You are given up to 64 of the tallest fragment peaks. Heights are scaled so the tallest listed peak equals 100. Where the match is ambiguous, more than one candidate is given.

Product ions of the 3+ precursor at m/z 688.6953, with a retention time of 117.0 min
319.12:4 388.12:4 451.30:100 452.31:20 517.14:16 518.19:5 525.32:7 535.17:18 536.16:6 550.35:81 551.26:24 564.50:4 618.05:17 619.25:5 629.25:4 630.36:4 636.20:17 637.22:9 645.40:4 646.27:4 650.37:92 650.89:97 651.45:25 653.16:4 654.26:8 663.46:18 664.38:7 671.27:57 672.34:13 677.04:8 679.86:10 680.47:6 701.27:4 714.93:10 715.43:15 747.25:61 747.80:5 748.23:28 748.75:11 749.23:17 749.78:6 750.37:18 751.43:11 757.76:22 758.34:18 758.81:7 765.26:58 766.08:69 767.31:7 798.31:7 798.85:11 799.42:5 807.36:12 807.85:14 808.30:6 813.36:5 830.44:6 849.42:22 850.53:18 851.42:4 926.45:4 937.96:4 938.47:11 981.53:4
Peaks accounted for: 451.30 [y1]; 650.89 [y9++]; 550.35 [y2]; 747.25 [b6-H2O]; 765.26 [b6]; 551.26 [y2 isotope]; 757.76 [b13++]; 452.31 [y1 isotope]; 535.17 [b4]; 663.46 [y3]; 636.20 [b5]; 517.14 [b4-H2O]; 715.43 [y10++]; 807.85 [b14++]; 938.47 [y14++]; 637.22 [b5 isotope]; 664.38 [y3 isotope]; 536.16 [b4 isotope]; 518.19 [b4-H2O isotope]; 319.12 [b2]; 388.12 [b3-H2O]; 701.27 [b12++]
Rank 1: [Acetyl]-M[Oxidation]ESETEPEPVTLLVK[TMTpro] (prob. 99%)
PTMs: acetylation on the N-terminus, oxidation on M1 and a TMTpro tag on K15
Molecular formula: C84[13C]7H151N17[15N]2O32S
Monoisotopic mass: 2063.0669 Da
Share of listed intensity explained: 51%
Backbone bonds with an ion: 8 of 14
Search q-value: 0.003
Source protein: Homocysteine-responsive endoplasmic reticulum-resident ubiquitin-like domain member 1 protein (HERPUD1, Q15011)
Organism: Homo sapiens

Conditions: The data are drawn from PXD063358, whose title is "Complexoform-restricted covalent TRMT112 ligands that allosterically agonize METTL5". Species sampled: Homo sapiens. Chemical proteomic (activity-based protein profiling) study of bicyclopyrrolidine acrylamide stereoprobes to find proteins they engage stereoselectively in human cancer cells, leading to a TRMT112 ligand that acts only in the METTL5 complex. These runs are fractions of one TMT multiplex from protein-directed ABPP in Ramos cells pretreated with non-alkyne competitors or DMSO and then with stereomatched alkyne probes. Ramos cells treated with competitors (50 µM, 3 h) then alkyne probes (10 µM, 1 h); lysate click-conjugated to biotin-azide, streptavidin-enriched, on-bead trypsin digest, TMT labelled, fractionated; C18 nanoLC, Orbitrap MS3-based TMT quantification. Experimental condition: strain: Ramos; material: cells; extract: streptavidin enrichment of probe-labelled proteins (protein-directed ABPP); method: TMT multiplex, MS3, Orbitrap; multiplexed conditions: DMSO or competitors FWG-1A, FWG-1B, FWG-2A, FWG-2B (50 µM, 3 h) followed by alkyne probes FWG-3A, FWG-3B, FWG-4A, FWG-4B (10 µM, 1 h); fraction: 04. Protein cleavage by trypsin. Dissociation method: CID. Fragment masses are of low resolution, good to about 0.5 m/z.